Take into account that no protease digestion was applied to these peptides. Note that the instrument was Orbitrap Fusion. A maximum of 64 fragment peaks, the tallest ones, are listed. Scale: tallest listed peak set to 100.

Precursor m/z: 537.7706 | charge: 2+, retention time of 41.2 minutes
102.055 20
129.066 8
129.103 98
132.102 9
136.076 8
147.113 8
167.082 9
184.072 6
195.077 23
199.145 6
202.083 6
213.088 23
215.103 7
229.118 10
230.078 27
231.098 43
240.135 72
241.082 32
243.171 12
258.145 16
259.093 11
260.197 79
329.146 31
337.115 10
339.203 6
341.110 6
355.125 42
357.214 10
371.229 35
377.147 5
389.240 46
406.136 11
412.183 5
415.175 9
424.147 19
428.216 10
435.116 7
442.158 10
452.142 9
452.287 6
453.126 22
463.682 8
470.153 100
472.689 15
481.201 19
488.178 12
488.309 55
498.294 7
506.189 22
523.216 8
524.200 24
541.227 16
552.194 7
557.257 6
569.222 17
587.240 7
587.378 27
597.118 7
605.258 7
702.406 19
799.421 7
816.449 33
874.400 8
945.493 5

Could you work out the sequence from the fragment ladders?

Taking the precursor at m/z 537.7706 with its charge of 2+, we get a neutral mass of 1073.527 Da.

Beginning at water plus a proton (19.018), read the y ions from the C-terminus:
y1 132.102: +113.084 = L/I
y2 260.197: +128.095 = K
y3 389.240: +129.043 = E
y4 488.309: +99.069 = V
y5 587.378: +99.069 = V
y6 702.406: +115.028 = D
y7 816.449: +114.043 = N
y8 945.493: +129.044 = E
Step from the final y ion to the whole peptide (MH+): 129.04 = E

This spectrum was matched to EENDVVEKL, which has a computed mass of 1073.524 Da. Telling L from I takes more than these masses.

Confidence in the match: confident
Interpreted peaks: 102.06 (a1+), 132.10 (y1+), 199.15 (internal VV), 202.08 (internal ND-CO), 215.10 (internal DV), 229.12 (internal VE), 230.08 (internal ND), 231.10 (a2+), 240.14 (internal EK-H2O), 241.08 (b2-H2O+), 243.17 (y2-NH3+), 258.15 (internal EK), 259.09 (b2+), 260.20 (y2+), 329.15 (internal NDV), 339.20 (internal VEK-H2O), 355.13 (b3-H2O+), 357.21 (internal VEK), 371.23 (y3-H2O+), 389.24 (y3+), 428.22 (internal NDVV), 470.15 (b4-H2O+), 488.31 (y4+), 569.22 (b5-H2O+), 587.38 (y5+), 702.41 (y6+), 799.42 (y7-NH3+), 816.45 (y7+), 945.49 (y8+)